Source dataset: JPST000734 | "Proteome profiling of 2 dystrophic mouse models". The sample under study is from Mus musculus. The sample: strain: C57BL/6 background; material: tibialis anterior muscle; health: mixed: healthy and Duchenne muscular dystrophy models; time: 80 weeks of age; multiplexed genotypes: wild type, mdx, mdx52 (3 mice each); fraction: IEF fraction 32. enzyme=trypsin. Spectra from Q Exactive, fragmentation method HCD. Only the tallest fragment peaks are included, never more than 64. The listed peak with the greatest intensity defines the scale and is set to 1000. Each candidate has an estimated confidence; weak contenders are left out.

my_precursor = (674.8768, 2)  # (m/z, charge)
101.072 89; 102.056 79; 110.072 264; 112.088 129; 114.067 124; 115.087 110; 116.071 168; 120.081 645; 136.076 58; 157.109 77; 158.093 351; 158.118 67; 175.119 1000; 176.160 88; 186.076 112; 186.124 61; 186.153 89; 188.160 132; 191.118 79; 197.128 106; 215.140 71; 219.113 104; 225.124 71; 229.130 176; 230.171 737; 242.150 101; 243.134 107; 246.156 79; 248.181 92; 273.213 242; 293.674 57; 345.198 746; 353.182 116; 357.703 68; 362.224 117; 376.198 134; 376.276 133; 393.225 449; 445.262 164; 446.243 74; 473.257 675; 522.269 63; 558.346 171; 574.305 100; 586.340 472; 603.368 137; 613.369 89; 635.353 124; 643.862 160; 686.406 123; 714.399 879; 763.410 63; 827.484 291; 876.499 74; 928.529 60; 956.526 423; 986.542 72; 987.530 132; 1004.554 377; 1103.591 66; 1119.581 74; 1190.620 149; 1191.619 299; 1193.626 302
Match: [+229.1629]-DQLQLEFAR (very high)
Modifications: a TMT 6/10/11-plex tag on the N-terminus
Formula: C57[13C]4H98N15[15N]O18
Theoretical neutral mass: 1347.7350 Da
Share of listed intensity explained: 72%
Backbone bonds with an ion: 8 of 8
Source protein: Alpha-actinin-3 (Actn3, O88990)
Protein positions: 521-529
Protein's organism: Mus musculus
Neutral mass: 1347.739 Da
Cleavage: one end was not made by the enzyme
Order not shown by the fragments: none
Ion assignments:
imm(Q)	101.072
imm(E)	102.056
imm(R-NH3)	112.088
imm(F)	120.081
y1-H2O	157.109
y1-NH3	158.093
y1	175.119
internal FA-CO	191.118
internal LE-CO	215.140
internal FA	219.113
internal LE-H2O	225.124
y2-NH3	229.130
intact tag	230.171
internal QL	242.150
internal LE	243.134
y2	246.156
b1	345.198
y3-NH3	376.198
y3	393.225
a2	445.262
b2	473.257
y4	522.269
a3	558.346
b3	586.340
y5	635.353
a4	686.406
b4	714.399
y6	763.410
b5	827.484
y7	876.499
a6	928.529
b6	956.526
y8-H2O	986.542
y8-NH3	987.530
y8	1004.554
b7	1103.591